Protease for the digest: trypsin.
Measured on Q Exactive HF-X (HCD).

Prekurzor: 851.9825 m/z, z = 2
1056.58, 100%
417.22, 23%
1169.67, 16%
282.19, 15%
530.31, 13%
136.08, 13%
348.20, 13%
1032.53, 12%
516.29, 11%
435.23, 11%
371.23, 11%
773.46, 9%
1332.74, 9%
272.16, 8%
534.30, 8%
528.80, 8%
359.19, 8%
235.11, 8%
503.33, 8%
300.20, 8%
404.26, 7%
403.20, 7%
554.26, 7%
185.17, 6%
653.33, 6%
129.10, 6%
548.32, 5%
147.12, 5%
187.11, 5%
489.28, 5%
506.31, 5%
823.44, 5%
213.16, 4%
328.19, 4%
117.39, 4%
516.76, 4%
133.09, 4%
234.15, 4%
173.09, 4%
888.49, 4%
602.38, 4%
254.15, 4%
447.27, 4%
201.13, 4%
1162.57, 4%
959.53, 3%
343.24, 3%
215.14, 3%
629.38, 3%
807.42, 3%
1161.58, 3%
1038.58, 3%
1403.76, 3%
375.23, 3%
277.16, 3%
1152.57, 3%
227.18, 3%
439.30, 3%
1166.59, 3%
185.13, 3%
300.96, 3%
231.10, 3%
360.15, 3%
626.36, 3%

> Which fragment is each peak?
1056.58 (y11+) | 1169.67 (y12+) | 282.19 (b3-H2O+) | 136.08 (Imm-Y) | 348.20 (internal IAY) | 516.29 (b5-H2O+) | 435.23 (internal SIAY) | 371.23 (b4+) | 773.46 (y8+) | 1332.74 (y13+) | 272.16 (internal SIA) | 534.30 (b5+) | 528.80 (y11++) | 235.11 (internal AY) | 503.33 (y5+) | 300.20 (b3+) | 404.26 (y4+) | 554.26 (internal PADGNV) | 129.10 (y1-H2O+) | 147.12 (y1+) | 187.11 (b2+) | 506.31 (a5+) | 234.15 (y2+) | 888.49 (y9+) | 254.15 (internal SIA-H2O) | 201.13 (internal SI) | 959.53 (y10+) | 343.24 (a4+) | 629.38 (b6-H2O+) | 1038.58 (y11-H2O+) | 1403.76 (y14+) | 277.16 (internal YL) | 185.13 (internal IA)

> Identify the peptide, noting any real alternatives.
VSIAYLPADGNVVGLSK (secure)

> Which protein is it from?
GTP cyclohydrolase 1 (folE, A0A1D2KB87, Brochothrix thermosphacta), residues 88 to 104.